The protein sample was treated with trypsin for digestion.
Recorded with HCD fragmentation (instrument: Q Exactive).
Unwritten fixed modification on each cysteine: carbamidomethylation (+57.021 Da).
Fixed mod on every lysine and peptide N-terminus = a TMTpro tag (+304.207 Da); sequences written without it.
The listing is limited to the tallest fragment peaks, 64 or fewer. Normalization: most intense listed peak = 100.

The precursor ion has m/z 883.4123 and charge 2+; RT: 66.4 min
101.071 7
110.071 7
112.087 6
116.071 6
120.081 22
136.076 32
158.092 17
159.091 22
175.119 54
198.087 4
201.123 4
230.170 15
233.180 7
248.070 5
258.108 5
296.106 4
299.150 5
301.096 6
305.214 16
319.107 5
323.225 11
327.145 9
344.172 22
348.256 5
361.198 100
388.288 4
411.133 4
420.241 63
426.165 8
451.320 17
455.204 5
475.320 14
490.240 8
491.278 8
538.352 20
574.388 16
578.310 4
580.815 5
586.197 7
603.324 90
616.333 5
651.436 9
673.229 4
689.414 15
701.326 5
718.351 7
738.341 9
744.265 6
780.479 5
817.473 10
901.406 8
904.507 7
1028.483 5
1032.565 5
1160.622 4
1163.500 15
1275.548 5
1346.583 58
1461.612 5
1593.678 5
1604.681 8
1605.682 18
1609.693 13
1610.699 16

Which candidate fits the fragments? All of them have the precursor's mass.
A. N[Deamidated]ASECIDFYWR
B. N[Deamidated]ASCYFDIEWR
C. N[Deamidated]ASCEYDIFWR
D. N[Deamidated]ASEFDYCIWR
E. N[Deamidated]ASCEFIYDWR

B fits best. The counts of b and y ions that match are 7 for A, 14 for B, 9 for C, 7 for D and 9 for E.

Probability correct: 99%
Annotated peaks: 112.087 imm R-NH3; 120.081 imm F; 136.076 imm Y; 158.092 y1-NH3; 159.091 imm W; 175.119 y1; 248.070 SC internal; 301.096 ASC-H2O internal; 305.214 tag ion; 319.107 ASC internal; 344.172 y2-NH3; 361.198 y2; 411.133 SCY internal; 420.241 b1; 426.165 YFD internal; 490.240 y3; 491.278 b2; 578.310 b3; 586.197 CYFD internal; 603.324 y4; 701.326 y5-NH3; 718.351 y5; 738.341 b4; 901.406 b5; 1028.483 y7; 1163.500 b7; 1275.548 y9; 1346.583 y10